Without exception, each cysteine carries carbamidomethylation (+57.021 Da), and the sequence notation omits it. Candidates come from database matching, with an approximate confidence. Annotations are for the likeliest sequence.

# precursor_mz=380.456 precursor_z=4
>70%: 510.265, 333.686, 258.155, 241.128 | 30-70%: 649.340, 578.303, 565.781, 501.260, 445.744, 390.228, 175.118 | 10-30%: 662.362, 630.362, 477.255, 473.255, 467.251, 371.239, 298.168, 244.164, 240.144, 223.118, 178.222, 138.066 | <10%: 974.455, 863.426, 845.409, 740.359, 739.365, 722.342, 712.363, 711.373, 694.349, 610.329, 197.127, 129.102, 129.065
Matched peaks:
mz,ion
175.118,y1
298.168,y4++
333.686,y5++
390.228,y6++
510.265,y8++
473.255,y11+++
258.155,b2
371.239,b3
740.359,b6
477.255,y3-NH3
578.303,y4-NH3
649.340,y5-NH3
445.744,y7-H2O++
501.260,y8-H2O++
565.781,y9-H2O++
240.144,b2-H2O
241.128,b2-NH3
722.342,b6-H2O
712.363,a6
Sequences that fit: {"TRLEQ(-17.03)EIATYRR": "medium"}
Observed mass: 1517.795 Da

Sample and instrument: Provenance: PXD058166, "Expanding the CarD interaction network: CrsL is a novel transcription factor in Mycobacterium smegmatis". Sample origin: Mycolicibacterium smegmatis. The sample: material: cells; genotype: CarD-FLAG; treatment: anhydrotetracycline induction; dose: 1 ng/mL anhydrotetracycline; time: exponential phase (6 h); medium: Middlebrook 7H9 with 0.2% glycerol and 0.05% Tween 80; extract: anti-FLAG immunoprecipitation eluate. For digestion, trypsin was used. Mass spectrometer Orbitrap Fusion Lumos, fragmentation HCD.